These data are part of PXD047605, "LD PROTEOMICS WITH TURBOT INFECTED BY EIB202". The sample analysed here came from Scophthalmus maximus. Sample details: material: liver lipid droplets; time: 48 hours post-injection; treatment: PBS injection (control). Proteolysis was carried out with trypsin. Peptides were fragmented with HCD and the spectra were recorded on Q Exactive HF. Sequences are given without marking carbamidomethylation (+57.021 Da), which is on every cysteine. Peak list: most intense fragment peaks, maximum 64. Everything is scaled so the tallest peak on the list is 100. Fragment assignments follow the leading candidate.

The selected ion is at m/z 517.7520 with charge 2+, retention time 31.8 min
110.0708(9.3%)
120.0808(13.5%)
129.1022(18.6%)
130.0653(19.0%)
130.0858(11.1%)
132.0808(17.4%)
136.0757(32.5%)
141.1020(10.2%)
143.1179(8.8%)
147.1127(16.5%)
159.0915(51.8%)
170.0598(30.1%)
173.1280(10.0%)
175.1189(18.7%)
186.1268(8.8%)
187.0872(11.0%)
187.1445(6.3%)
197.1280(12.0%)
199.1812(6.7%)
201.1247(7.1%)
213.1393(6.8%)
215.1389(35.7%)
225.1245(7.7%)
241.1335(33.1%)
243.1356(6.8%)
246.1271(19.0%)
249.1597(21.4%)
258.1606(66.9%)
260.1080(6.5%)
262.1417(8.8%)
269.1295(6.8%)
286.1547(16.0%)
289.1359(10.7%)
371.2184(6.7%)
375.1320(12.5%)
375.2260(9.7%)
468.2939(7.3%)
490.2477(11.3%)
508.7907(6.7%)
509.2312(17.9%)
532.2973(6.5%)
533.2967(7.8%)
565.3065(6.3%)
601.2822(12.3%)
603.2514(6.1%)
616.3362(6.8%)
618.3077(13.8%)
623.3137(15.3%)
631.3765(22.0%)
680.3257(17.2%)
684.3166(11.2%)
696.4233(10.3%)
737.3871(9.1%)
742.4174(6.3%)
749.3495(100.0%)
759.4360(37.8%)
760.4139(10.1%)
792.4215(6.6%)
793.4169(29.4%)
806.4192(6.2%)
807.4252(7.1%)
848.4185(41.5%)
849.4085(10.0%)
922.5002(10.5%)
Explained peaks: y1 147.1127, y2 262.1417, y3 375.2260, y4 490.2477, y5 618.3077, y6 749.3495, y7 848.4185, b2 286.1547, y1-H2O 129.1022, y1-NH3 130.0858, y5-NH3 601.2822, a2 258.1606, int. MQD 375.1320, Imm-W 159.0915
Best hit: WVMQDLDK
Certainty: 99%
Modified residues: none
Molecular formula: C46H71N11O14S
Mass error: -0.8 ppm
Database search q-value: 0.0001